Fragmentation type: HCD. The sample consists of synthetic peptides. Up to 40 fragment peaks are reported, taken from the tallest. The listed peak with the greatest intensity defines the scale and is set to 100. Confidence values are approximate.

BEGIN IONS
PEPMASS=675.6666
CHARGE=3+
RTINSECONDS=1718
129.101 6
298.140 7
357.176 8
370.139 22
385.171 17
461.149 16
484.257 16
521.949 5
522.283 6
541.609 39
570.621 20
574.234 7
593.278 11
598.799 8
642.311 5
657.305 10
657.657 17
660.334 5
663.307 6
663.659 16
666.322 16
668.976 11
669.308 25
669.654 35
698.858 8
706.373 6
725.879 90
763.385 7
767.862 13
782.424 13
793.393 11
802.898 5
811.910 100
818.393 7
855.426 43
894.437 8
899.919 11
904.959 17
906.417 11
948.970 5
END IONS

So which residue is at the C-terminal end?
It is lysine (K).

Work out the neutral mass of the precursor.
Neutral mass: 2023.978 Da; formula: (m/z − 1.00728) × 3.

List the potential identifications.
ESVSPESLKSSTSLTSEEK
Match probability: 0.99

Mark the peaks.
m/z 811.910: y15^2+
m/z 855.426: y16^2+
m/z 570.621: y16^3+
m/z 904.959: y17^2+
m/z 385.171: b4-18
m/z 593.278: y5
m/z 793.393: y7
m/z 698.858: y13^2+
m/z 598.799: y11^2+
m/z 894.437: y8
m/z 298.140: b3-18
m/z 763.385: y14^2+
m/z 129.101: y1-18
m/z 802.898: y15-18^2+